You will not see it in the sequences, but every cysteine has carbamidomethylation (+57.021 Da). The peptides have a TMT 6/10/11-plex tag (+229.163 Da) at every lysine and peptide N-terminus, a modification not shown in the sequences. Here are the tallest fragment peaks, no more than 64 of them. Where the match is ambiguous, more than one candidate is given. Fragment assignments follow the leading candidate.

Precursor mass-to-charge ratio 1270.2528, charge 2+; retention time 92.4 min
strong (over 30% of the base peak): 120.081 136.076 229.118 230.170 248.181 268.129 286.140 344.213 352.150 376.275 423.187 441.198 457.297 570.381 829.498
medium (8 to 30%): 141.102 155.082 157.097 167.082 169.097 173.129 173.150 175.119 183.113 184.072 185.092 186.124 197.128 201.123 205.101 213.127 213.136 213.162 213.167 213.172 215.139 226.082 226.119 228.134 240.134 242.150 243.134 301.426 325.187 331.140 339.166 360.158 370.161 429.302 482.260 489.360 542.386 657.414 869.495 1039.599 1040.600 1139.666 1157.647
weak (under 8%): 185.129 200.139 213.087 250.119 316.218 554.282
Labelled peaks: 120.081 immonium F, 230.170 cleaved tag, 286.140 internal-DLG, 316.218 a1, 344.213 b1, 376.275 y1, 429.302 a2, 457.297 b2, 482.260 internal-PDLGV, 489.360 y2, 542.386 a3, 570.381 b3, 657.414 b4, 829.498 y5, 869.495 b6, 1039.599 b8, 1040.600 b8 isotope
Proposed peptides:
* NLISPDLGVVFLNVPENLK 99%
Elemental formula: C112[13C]8H197N25[15N]2O32 | Monoisotopic mass: 2538.4827 Da | Precursor error: +3.3 ppm | Bonds covered: 9 of 18 | Protein match: Microtubule-associated protein 1B (Map1b, P14873) | Position in protein: 348-366 | Species: Mus musculus | Order taken from the database: P5-D6, L7-G8, V9-V14, P15-N17

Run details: organism=Mus musculus. Sample conditions: run type: fraction series; material: hippocampus; time: 12 months of age; extract: RIPA-insoluble fraction (8 M urea, 2% SDS); tmt mix: wild type and N40K transgenic; fraction: 30. The protease here was trypsin. The mass spectrometer used was Q Exactive HF, with HCD as the fragmentation method.